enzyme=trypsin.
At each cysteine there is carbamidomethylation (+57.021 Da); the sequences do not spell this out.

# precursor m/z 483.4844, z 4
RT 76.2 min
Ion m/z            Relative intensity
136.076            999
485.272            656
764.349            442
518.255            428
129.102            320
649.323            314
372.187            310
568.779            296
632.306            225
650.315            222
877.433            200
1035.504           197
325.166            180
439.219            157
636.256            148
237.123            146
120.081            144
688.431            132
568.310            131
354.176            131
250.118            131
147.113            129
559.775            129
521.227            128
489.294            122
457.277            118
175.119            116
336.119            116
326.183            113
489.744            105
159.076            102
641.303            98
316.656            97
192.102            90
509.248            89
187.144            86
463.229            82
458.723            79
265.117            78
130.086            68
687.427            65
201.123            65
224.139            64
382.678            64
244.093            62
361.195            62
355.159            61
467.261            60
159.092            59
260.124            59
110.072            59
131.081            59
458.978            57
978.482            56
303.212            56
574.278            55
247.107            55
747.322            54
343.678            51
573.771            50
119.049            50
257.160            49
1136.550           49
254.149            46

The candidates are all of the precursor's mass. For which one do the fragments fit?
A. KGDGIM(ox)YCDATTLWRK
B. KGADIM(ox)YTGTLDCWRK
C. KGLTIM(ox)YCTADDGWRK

B.

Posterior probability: 0.99
Assignments:
b3-H2O^2: 120.081
y1-H2O: 129.102
y1-NH3: 130.086
internal TG-CO: 131.081
Imm-Y: 136.076
y1: 147.113
internal TG: 159.076
Imm-W: 159.092
internal YT-CO: 237.123
internal GAD: 244.093
internal YT-H2O: 247.107
b3: 257.160
internal TGT: 260.124
internal YT: 265.117
y2: 303.212
b6^2: 316.656
y4^2: 325.166
b4-H2O: 354.176
b4-NH3: 355.159
b4: 372.187
y5^2: 382.678
y6^2: 439.219
a5: 457.277
b5-H2O: 467.261
b5: 485.272
y3: 489.294
y7^2: 489.744
y8-H2O^2: 509.248
y8^2: 518.255
y9-H2O^2: 559.775
b6-CH4SO: 568.310
y9^2: 568.779
b6: 632.306
y10-H2O^2: 641.303
y4: 649.323
y10^2: 650.315
y5-NH3: 747.322
y5: 764.349
y6: 877.433
y7: 978.482
y8: 1035.504
y9: 1136.550